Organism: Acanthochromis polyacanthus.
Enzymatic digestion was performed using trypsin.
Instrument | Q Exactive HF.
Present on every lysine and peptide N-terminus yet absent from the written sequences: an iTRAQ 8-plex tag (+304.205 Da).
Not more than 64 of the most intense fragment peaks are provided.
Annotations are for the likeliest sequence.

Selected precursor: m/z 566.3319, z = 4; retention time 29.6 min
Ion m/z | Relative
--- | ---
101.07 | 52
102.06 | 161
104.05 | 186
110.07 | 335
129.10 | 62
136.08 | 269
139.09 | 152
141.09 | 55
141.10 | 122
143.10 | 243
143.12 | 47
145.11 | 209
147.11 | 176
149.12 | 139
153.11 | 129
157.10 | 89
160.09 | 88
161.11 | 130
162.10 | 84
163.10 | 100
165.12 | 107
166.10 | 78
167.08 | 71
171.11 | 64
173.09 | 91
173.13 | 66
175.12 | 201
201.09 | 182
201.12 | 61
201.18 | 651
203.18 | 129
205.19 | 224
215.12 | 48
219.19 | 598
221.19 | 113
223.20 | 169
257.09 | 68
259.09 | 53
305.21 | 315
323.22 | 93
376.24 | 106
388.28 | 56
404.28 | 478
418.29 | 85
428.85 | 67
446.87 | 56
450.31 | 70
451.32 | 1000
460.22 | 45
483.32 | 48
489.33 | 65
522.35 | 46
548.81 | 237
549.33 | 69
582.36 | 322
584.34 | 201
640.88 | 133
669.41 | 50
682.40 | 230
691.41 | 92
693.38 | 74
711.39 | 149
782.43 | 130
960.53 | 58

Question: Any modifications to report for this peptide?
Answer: No.

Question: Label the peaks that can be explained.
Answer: 451.32 -> y_1 +K; 582.36 -> y_2 +M; 711.39 -> y_3 +E; 782.43 -> y_4 +A; 404.28 -> b_1 +V; 548.81 -> b_7++; 584.34 -> b_8++ +A; 640.88 -> b_9++ +L; 691.41 -> b_10++ +T; 693.38 -> y_3-H2O; 483.32 -> b_2-H2O; 682.40 -> b_10-H2O++; 101.07 -> imm. Q; 102.06 -> imm. E; 104.05 -> imm. M; 305.21 -> tag ion

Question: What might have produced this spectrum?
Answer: VPRPVQDALTVAEMK
Estimated probability: 99%
Also possible: none in contention

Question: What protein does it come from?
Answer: Hypoxia up-regulated protein 1 (A0A3Q1EFN5), residues 350 to 364 (shared; other genes: 2).

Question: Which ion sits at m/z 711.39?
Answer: m/z 711.39 is identified as y_3, representing the last 3 residues (EMK), charge 1+.